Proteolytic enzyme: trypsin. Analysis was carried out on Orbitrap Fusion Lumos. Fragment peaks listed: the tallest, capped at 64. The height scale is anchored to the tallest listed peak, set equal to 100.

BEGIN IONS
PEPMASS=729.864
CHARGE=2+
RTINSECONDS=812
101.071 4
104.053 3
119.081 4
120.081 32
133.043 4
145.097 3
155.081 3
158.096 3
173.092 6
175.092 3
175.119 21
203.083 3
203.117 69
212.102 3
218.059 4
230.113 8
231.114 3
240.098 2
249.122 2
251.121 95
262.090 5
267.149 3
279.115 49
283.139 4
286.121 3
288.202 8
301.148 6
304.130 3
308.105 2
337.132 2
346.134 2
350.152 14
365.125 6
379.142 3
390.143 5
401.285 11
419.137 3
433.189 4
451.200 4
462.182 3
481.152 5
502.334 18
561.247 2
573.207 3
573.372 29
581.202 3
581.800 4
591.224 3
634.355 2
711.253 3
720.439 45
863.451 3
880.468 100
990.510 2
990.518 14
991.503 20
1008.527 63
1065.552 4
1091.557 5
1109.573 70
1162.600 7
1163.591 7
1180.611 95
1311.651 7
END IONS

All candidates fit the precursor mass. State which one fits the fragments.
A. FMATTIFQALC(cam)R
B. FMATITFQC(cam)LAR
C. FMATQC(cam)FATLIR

Candidate C: FMATQC(cam)FATLIR. The matched b and y ions number 8 for A, 8 for B and 14 for C.

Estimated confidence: almost certain, 99%
Identified fragments:
- 880.47: y(7)
- 251.12: a(2)
- 1180.61: y(10)
- 1109.57: y(9)
- 1008.53: y(8)
- 279.12: b(2)
- 720.44: y(6)
- 120.08: Imm-F
- 573.37: y(5)
- 175.12: y(1)
- 991.50: y(8)-NH3
- 502.33: y(4)
- 350.15: b(3)
- 990.52: y(8)-H2O
- 401.29: y(3)
- 230.11: int TQ
- 288.20: y(2)
- 1311.65: y(11)
- 1163.59: y(10)-NH3
- 1162.60: y(10)-H2O
- 173.09: int AT
- 301.15: int ATQ
- 390.14: int TQC(cam)
- 1091.56: y(9)-H2O
- 433.19: b(4)-H2O
- 283.14: int ATQ-H2O
- 101.07: Imm-Q
- 133.04: Imm-C(cam)
- 451.20: b(4)
- 581.80: y(10)-H2O++
- 145.10: int AT-CO
- 155.08: int AT-H2O
- 304.13: int MAT
- 203.08: int MA
- 212.10: int TQ-H2O
- 104.05: Imm-M
- 379.14: int C(cam)FA
- 286.12: int MAT-H2O
- 308.11: int C(cam)F
- 561.25: b(5)-H2O